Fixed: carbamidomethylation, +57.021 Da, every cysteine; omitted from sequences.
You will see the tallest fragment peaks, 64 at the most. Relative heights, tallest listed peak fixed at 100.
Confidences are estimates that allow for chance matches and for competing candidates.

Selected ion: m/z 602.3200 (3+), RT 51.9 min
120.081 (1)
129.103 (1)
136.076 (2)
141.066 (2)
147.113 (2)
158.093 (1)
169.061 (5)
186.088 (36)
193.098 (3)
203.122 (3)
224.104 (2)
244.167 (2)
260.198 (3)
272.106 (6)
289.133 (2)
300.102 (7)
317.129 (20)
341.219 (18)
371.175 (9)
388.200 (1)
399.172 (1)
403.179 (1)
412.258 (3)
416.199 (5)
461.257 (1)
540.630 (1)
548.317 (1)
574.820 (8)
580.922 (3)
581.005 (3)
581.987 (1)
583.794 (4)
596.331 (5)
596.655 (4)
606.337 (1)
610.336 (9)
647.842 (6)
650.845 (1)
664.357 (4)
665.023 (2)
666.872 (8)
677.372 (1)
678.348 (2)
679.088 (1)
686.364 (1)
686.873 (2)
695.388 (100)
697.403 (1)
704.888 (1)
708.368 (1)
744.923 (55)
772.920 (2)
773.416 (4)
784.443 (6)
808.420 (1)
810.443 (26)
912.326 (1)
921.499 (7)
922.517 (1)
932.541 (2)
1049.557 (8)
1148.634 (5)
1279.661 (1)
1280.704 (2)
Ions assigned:
147.11	y1 +K
244.17	y2 +P
341.22	y3 +P
412.26	y4 +A
784.44	y8
921.50	y9 +H
461.26	y9++
1148.63	y11 +NL
574.82	y11++
610.34	y12++ +A
666.87	y13++ +L
695.39	y14++ +G
744.92	y15++ +V
810.44	y16++ +M
540.63	y16+++
186.09	b2 +AN
317.13	b3 +M
416.20	b4 +V
129.10	y1-H2O
686.87	y14-NH3++
169.06	b2-NH3
300.10	b3-NH3
399.17	b4-NH3
158.09	a2
289.13	a3
388.20	a4
596.66	precursor-NH3+++
ID: ANMVGLANLHAMGIAPPK
Certainty: 0.90
Chemical formula: C79H133N23O21S2
Share of listed intensity explained: 78%
Bonds covered: 12 of 17
Measured neutral mass: 1803.938 Da
Residues the ladder does not order: A1-N2, N8-L9, A11-I14

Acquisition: Sample species: Homo sapiens. Fragment ions were generated by HCD.